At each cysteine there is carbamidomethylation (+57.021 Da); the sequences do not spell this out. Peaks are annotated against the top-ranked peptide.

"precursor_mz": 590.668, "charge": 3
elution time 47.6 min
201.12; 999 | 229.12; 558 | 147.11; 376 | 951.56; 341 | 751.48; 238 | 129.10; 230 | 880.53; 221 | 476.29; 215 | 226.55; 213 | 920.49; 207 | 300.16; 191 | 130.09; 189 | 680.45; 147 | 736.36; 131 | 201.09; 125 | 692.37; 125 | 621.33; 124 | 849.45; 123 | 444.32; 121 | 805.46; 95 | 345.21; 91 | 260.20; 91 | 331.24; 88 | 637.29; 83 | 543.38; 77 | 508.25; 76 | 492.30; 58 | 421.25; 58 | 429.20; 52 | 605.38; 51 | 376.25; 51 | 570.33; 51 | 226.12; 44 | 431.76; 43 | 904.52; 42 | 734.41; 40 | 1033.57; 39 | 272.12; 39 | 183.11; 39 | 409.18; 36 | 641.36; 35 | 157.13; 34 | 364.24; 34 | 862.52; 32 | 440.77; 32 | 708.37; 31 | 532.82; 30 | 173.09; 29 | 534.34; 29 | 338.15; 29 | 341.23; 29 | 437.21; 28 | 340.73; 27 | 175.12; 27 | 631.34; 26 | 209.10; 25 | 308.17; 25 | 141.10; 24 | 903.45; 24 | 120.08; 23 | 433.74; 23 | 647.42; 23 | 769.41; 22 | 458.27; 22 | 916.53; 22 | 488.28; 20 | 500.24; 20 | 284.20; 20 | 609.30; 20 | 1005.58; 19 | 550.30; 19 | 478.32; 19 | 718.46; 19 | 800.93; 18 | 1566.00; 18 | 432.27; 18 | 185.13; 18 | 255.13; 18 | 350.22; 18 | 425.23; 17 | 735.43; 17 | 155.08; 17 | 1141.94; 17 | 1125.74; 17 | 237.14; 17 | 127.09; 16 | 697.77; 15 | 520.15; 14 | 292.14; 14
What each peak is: y1-H2O (129.10); y1-NH3 (130.09); y1 (147.11); y4 2+ (237.14); y3 (345.21); b3 (364.24); y8-NH3 2+ (425.23); y8 2+ (433.74); y5 (570.33); y6 (641.36); b6 (647.42); b7 (718.46); y7 (769.41); y8-NH3 (849.45); b9 (904.52)
Rank 1: ILHLLGAEGPQAPQPTK (0.90)
Modified residues: none
Share of listed intensity explained: 18%
Backbone bonds with an ion: 10 of 16
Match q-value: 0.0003
Likely interfering peptide: DLAEAHVLAIK, charge 2, m/z 590.34; its peaks: b2 (229.12); y2 (260.20); b3 (300.16); y3 (331.24); b4 (429.20); y4 (444.32); y5 (543.38); b6 (637.29); y6 (680.45); b7 (736.36); y7 (751.48); y8 (880.53); b9 (920.49); y9 (951.56); b10 (1033.57)

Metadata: Organism of origin: Fomitopsis pinicola. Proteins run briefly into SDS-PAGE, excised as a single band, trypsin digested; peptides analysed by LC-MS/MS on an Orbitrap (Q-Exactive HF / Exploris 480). Protease for the digest: trypsin. Data acquired on Orbitrap Exploris 480.